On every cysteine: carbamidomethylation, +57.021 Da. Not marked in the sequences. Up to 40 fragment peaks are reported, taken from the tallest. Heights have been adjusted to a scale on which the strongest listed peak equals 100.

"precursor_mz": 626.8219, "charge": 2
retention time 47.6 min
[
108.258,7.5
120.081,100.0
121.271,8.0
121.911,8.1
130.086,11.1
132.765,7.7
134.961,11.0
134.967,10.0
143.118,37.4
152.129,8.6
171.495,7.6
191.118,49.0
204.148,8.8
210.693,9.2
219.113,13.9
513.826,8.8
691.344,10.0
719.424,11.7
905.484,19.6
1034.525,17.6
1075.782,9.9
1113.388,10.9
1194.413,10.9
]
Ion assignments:
m/z 719.42: y6
m/z 905.48: y8 +GE
m/z 1034.53: y9 +E
m/z 219.11: b2 +FA
m/z 130.09: y1-NH3
m/z 191.12: a2
m/z 120.08: immonium F
Best candidate: FAEGEATLRMK, strong
PTMs: none | Monoisotopic mass: 1251.6282 Da | Precursor error: +0.9 ppm | Matched intensity: 56% | Backbone bonds with an ion: 3 of 10 | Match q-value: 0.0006 | Protein: Glutamine--tRNA ligase (Qars1, Q8BML9) | Residues: 395-405 | Organism: Mus musculus

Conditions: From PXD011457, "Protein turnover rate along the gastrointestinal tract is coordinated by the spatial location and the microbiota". Organism: Mus musculus. The enzyme used for digestion was trypsin. Fragmentation was carried out by HCD.